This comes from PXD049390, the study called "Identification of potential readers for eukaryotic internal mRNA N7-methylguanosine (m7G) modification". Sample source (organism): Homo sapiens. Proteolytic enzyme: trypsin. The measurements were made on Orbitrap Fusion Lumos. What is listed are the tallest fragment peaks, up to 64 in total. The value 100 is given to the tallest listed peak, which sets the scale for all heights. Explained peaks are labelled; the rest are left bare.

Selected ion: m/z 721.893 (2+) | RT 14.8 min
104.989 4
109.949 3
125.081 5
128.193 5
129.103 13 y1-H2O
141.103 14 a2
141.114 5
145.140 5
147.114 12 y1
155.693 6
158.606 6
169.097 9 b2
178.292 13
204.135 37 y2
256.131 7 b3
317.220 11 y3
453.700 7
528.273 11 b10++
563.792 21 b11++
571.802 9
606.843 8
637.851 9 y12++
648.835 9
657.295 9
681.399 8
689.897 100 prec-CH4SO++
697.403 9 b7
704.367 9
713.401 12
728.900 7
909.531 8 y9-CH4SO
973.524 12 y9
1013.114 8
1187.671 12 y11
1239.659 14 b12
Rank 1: PASTIARPNM[Oxidation]ALGK (secure, 99%)
Mods: oxidation on M10
Bond coverage: 8 of 13
Protein: Lysine-rich nucleolar protein 1 (KNOP1, Q1ED39)
Taxon: Homo sapiens
Order not fixed by the main ion series: P1-A2, T4-I5, A6-R7, P8-M10